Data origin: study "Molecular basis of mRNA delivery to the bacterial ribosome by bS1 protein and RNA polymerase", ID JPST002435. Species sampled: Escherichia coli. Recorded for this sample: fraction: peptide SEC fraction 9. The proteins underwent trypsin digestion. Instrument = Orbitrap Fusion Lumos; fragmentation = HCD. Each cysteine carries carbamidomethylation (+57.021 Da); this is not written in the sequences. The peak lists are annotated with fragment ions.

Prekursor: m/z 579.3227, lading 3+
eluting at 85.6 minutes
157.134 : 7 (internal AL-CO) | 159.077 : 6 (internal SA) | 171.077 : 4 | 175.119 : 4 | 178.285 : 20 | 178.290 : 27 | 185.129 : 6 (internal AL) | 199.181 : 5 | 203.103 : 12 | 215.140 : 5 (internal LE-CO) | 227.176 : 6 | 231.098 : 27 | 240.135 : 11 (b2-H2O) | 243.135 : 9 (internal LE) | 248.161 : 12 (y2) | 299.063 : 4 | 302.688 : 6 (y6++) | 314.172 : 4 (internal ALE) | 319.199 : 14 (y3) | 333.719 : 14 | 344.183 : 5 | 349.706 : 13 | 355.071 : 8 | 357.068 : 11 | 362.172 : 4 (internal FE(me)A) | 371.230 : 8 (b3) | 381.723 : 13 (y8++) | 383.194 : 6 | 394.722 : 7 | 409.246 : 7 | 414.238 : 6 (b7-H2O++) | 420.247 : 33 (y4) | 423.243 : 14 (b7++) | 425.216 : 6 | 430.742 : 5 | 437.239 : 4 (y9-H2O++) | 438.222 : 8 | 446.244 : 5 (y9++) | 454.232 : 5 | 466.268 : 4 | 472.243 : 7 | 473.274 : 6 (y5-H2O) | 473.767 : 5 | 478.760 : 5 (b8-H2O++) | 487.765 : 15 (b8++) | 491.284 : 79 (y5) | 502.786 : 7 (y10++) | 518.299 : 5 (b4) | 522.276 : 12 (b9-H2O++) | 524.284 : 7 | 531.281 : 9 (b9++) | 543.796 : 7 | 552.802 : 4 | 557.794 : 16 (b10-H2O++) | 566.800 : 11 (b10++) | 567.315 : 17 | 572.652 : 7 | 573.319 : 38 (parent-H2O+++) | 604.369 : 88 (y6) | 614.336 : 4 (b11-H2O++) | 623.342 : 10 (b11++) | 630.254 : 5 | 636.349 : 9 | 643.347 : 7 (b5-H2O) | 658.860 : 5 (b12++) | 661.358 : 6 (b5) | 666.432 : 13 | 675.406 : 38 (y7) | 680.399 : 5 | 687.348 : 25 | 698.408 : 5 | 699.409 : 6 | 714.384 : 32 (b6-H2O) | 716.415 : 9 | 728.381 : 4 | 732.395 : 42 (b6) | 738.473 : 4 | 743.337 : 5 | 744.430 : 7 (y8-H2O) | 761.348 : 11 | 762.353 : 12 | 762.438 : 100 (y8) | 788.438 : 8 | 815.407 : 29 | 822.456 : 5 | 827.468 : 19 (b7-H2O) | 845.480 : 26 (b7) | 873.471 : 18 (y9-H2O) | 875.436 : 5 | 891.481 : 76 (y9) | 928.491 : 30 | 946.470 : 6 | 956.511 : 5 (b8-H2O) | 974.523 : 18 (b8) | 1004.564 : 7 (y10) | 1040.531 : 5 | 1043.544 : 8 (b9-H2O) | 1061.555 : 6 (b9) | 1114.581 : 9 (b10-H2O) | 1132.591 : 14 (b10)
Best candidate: EKIFE(me)ALESALATATK
Assignment confidence: 90%
Alternatives: n/a
Elemental formula: C78H130N18O26 | Intensity explained: 66% | Species: Escherichia coli | Observed mass: 1734.946 Da | Order not fixed by the main ion series: E1-I3, T15-K16